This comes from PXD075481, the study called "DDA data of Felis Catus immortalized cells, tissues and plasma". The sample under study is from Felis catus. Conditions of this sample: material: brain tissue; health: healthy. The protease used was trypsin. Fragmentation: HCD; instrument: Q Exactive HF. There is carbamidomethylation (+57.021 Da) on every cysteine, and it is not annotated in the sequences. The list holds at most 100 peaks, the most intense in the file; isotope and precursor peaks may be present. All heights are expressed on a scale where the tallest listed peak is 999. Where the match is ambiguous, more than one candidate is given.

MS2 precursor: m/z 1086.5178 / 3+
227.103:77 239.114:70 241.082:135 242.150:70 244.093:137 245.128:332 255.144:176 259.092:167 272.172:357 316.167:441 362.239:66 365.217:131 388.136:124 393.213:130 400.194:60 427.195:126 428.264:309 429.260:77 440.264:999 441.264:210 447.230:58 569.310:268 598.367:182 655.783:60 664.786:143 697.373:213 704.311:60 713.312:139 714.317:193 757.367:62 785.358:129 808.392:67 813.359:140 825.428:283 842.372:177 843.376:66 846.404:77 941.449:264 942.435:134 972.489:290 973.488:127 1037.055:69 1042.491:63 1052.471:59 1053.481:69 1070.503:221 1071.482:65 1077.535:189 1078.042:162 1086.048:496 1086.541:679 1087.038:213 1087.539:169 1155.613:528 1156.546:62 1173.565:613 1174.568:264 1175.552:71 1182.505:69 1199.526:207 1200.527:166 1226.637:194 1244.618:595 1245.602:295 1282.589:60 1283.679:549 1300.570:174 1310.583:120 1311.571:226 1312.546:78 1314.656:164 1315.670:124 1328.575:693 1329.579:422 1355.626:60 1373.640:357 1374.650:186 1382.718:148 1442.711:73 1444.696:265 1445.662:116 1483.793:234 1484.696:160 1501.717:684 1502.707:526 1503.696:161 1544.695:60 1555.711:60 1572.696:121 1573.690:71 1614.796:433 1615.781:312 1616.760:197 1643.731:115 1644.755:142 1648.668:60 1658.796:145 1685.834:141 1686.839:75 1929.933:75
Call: QRDQGEAGVEEEPFALGAEASNFQQEPAPR (0.99)
Formula: C138H209N41O51
Mass error: +9.0 ppm
Explained intensity: 61%
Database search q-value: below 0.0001
Source protein: Synaptopodin (SYNPO, A0ABI7YHV3)
Residues: 656-685
Organism: Felis catus
Precursor neutral mass: 3256.532 Da
Order not shown by the fragments: Q1-D3, Q4-E6, S21-N22, P27-A28, P29-R30
Peak labels: 227.103: internal EP, 241.082: internal EE-H2O, 242.150: internal ALG, 244.093: internal DQ, 245.128: internal PF, 255.144: y2-NH3, 259.092: internal EE, 272.172: y2, 316.167: internal PFA, 388.136: internal EEE, 400.194: b3, 440.264: y4, 441.264: y4 13C, 569.310: y5, 655.783: b12-H2O 2+, 664.786: b12 2+, 697.373: y6, 704.311: b13-H2O 2+, 713.312: b13 2+, 714.317: b6, 785.358: b7, 808.392: y7-NH3, 813.359: b15-H2O 2+, 825.428: y7, 842.372: b8, 843.376: b8 13C, 941.449: b9, 972.489: y8, 973.488: y8 13C, 1042.491: a10, 1052.471: b10-H2O, 1053.481: b10-NH3, 1070.503: b10, 1156.546: y10-NH3, 1173.565: y10, 1174.568: y10 13C, 1182.505: b11-NH3, 1199.526: b11, 1200.527: b11 13C, 1244.618: y11, 1310.583: b12-H2O, 1311.571: b12-NH3, 1328.575: b12, 1329.579: b12 13C, 1355.626: y12-H2O, 1373.640: y12, 1374.650: y12 13C, 1444.696: y13, 1484.696: y14-NH3, 1501.717: y14, 1544.695: a14, 1572.696: b14, 1573.690: b14 13C, 1614.796: y15, 1643.731: b15, 1685.834: y16, 1686.839: y16 13C, 1929.933: y18